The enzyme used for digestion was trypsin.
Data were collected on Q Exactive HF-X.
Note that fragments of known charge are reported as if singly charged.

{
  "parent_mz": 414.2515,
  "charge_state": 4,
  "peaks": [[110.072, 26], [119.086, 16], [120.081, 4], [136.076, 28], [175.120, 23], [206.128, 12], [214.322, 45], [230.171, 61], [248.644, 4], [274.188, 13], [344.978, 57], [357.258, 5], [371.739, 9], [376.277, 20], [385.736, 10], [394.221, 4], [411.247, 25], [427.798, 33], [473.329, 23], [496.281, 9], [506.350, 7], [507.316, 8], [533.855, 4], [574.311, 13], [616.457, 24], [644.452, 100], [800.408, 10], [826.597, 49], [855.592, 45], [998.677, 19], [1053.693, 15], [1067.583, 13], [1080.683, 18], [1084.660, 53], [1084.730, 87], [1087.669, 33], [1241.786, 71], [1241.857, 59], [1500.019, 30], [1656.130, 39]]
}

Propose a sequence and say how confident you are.
(+229.16)-GK(+229.16)PLPEYHVR
Est. probability: 99%

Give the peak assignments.
* 175.120 = y1
* 274.188 = y2
* 411.247 = y3
* 206.128 = y3(2+)
* 574.311 = y4
* 800.408 = y6
* 644.452 = b2
* 427.798 = b4(2+)
* 1080.683 = b6
* 394.221 = y3-17
* 616.457 = a2
* 110.072 = Imm-H
* 136.076 = Imm-Y
* 230.171 = cleaved tag

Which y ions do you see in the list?
y1, y2, y3, y4 and y6.